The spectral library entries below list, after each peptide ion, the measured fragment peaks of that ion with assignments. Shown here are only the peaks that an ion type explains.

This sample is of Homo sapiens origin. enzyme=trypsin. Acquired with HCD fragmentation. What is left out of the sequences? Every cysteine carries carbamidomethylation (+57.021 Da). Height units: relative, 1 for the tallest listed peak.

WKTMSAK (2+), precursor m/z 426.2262
<peaks>
(104.053, 0.162) [imm. M]
(129.102, 1.000) [y1-H2O]
(130.086, 0.225) [y1-NH3]
(147.112, 0.206) [y1]
(159.091, 0.683) [imm. W]
(200.139, 0.034) [y2-H2O]
(201.123, 0.097) [y2-NH3]
(218.151, 0.084) [y2]
(298.154, 0.267) [b2-NH3]
(302.117, 0.037) [int TMS-H2O]
(305.182, 0.219) [y3]
(315.180, 0.039) [b2]
(320.126, 0.082) [int TMS]
(417.714, 0.088) [parent-NH3²⁺]
(436.221, 0.112) [y4]
(537.269, 0.633) [y5]
(647.349, 0.050) [y6-H2O]
(665.370, 0.236) [y6]
</peaks>
Posterior probability: 99%

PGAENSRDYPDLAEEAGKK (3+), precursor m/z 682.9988
<peaks>
(127.087, 0.153) [a2]
(129.103, 1.000) [y1-H2O]
(130.087, 0.208) [y1-NH3]
(136.076, 0.072) [imm. Y]
(147.113, 0.400) [y1]
(155.082, 0.268) [b2]
(186.124, 0.176) [int GK]
(213.088, 0.077) [int PD]
(226.119, 0.142) [b3]
(332.229, 0.066) [y3]
(355.162, 0.084) [b4]
(403.267, 0.131) [y4]
(414.187, 0.240) [b8²⁺]
(495.719, 0.106) [b9²⁺]
(529.282, 0.106) [y10²⁺]
(532.313, 0.069) [y5]
(601.758, 0.304) [b11²⁺]
(658.298, 0.079) [b12²⁺]
(661.355, 0.099) [y6]
(676.995, 0.065) [parent-H2O³⁺]
(677.326, 0.164) [parent-NH3³⁺]
(732.392, 0.143) [y7]
(845.475, 0.127) [y8]
(846.914, 0.099) [y15²⁺]
(847.414, 0.145) [y15²⁺ isotope]
(911.436, 0.109) [y16²⁺]
(911.936, 0.158) [y16²⁺ isotope]
(946.958, 0.151) [y17²⁺]
(947.456, 0.244) [y17²⁺ isotope]
(966.960, 0.082) [y18-NH3²⁺]
(975.467, 0.389) [y18²⁺]
(975.967, 0.681) [y18²⁺ isotope]
(990.427, 0.092) [b9]
(1057.556, 0.074) [y10]
(1058.561, 0.078) [y10 isotope]
</peaks>
Posterior probability: 99%